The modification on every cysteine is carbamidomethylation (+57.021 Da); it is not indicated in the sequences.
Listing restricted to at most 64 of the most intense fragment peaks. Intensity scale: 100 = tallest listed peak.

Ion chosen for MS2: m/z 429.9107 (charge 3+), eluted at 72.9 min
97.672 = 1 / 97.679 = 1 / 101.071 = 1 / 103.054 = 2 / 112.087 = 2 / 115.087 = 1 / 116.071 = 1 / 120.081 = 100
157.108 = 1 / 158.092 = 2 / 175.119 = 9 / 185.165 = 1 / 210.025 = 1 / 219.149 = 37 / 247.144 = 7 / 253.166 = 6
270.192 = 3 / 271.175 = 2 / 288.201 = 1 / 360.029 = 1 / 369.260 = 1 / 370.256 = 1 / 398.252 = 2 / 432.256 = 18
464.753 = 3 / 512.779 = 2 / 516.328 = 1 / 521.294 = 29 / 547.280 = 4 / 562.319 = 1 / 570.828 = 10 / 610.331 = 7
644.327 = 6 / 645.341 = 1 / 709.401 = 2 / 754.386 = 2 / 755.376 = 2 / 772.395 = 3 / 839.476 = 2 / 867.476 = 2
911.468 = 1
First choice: FVIRQPDGSLR (firm, 99%)
PTMs: none | Calculated mass: 1286.7095 Da | Explained intensity: 86% | Bond coverage: 8 of 10 | Species: Leishmania tarentolae | Order not shown by the fragments: Q5-P6, G8-S9
Explained peaks: y1 175.119, y2 288.201, y4 432.256, y5 547.280, y7 772.395, y8 2+ 464.753, y9 2+ 521.294, y10 2+ 570.828, b2 247.144, b4 516.328, y1-H2O 157.108, y1-NH3 158.092, y2-H2O 270.192, y2-NH3 271.175, y7-H2O 754.386, y8-NH3 911.468, y9-NH3 2+ 512.779, y10-NH3 2+ 562.319, a2 219.149, int VIR 369.260, int IRQ 398.252, Imm-Q 101.071, Imm-R-NH3 112.087, Imm-F 120.081

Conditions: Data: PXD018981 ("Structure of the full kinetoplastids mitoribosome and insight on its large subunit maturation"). Species in the dataset: Leishmania tarentolae and Trypanosoma cruzi cruzi. Proteolysis was carried out with trypsin. The fragmentation method was HCD, and the measurements were made on Q Exactive.